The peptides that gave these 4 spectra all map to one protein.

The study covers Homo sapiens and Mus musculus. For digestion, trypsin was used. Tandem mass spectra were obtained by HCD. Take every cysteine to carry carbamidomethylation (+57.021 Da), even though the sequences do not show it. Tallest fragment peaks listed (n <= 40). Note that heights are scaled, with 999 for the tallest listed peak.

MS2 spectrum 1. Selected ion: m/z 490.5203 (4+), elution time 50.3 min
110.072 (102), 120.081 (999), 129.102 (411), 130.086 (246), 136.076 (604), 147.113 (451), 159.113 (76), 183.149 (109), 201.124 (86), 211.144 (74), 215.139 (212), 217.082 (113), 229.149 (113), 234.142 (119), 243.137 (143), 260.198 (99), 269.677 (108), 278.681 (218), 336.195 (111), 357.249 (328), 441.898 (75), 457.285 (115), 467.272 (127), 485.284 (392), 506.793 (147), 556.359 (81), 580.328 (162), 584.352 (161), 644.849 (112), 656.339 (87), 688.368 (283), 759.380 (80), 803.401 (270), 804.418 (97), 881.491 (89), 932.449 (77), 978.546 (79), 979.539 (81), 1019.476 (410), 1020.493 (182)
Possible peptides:
#1 IRQSVSEFAERLADPIK, probability 0.99
Peak labels:
147.113,y1 +K
260.198,y2 +I
357.249,y3 +P
506.793,y9++
580.328,y10++ +F
644.849,y11++ +E
688.368,y12++ +S
485.284,b4
584.352,b5 +V
336.195,b6++ +S
129.102,y1-H2O
130.086,y1-NH3
467.272,b4-H2O
234.142,b4-H2O++
457.285,a4
556.359,a5
183.149,int(PI-CO)
211.144,int(PI)
217.082,int(SE)
120.081,immonium F

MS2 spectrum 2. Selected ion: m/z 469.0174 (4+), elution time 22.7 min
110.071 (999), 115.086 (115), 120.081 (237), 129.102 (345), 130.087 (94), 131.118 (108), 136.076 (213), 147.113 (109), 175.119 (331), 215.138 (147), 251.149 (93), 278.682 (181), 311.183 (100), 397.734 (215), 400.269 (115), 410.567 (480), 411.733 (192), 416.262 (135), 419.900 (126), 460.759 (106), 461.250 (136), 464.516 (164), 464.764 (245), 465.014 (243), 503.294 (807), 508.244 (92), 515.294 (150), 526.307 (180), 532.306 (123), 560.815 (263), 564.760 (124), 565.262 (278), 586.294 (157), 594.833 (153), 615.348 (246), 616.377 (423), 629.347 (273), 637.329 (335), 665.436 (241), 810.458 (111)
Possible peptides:
#1 KRGEITHLQGHLSQLR, probability 0.99
Peak labels:
175.119,y1 +R
416.262,y3 +QL
503.294,y4 +S
616.377,y5 +L
810.458,y7 +GH
526.307,y9++ +LQ
594.833,y10++ +H
411.733,b7++
532.306,b9++ +LQ
560.815,b10++ +G
629.347,b11++ +H
419.900,b11+++
460.759,y8-H2O++
461.250,y8-NH3++
464.516,prec-H2O++++
464.764,prec-NH3++++
215.138,int(IT)
251.149,int(HL)
110.071,immonium H
465.014,prec-NH3++++ isotope

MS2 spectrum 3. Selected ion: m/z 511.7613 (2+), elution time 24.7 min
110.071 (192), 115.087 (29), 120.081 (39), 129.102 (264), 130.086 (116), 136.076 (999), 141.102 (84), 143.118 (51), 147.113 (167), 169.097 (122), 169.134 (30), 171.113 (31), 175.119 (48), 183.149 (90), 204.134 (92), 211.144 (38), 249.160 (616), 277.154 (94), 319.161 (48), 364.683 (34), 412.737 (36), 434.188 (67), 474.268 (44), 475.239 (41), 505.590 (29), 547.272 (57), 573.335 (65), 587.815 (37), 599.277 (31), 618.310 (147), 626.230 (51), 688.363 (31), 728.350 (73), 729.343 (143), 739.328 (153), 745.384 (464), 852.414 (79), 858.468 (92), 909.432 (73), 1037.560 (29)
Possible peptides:
#1 LYQALDDGK, probability 0.99
Peak labels:
147.113,y1 +K
204.134,y2 +G
319.161,y3 +D
434.188,y4 +D
547.272,y5 +L
618.310,y6 +A
909.432,y8 +YQ
277.154,b2 +LY
129.102,y1-H2O
130.086,y1-NH3
728.350,y7-H2O
729.343,y7-NH3
364.683,y7-H2O++
249.160,a2
136.076,immonium Y

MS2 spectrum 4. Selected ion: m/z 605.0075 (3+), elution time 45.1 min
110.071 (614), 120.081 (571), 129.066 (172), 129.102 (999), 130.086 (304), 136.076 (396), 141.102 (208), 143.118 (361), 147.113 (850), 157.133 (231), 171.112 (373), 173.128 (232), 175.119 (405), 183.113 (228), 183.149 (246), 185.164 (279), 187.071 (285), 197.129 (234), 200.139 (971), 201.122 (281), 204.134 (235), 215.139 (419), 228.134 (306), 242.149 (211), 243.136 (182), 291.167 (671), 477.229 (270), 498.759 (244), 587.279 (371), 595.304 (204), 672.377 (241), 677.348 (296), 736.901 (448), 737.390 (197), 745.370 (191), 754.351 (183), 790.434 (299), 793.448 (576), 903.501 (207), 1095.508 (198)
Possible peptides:
#1 NLLEAQQLLLHHQQK, probability 0.99
Peak labels:
147.113,y1 +K
677.348,y5
790.434,y6 +L
903.501,y7 +L
672.377,y11++
736.901,y12++ +E
793.448,y13++ +L
228.134,b2 +NL
129.102,y1-H2O
130.086,y1-NH3
200.139,a2
110.071,immonium H

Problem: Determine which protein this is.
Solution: Nesprin-1 (Syne1, Q6ZWR6, Mus musculus).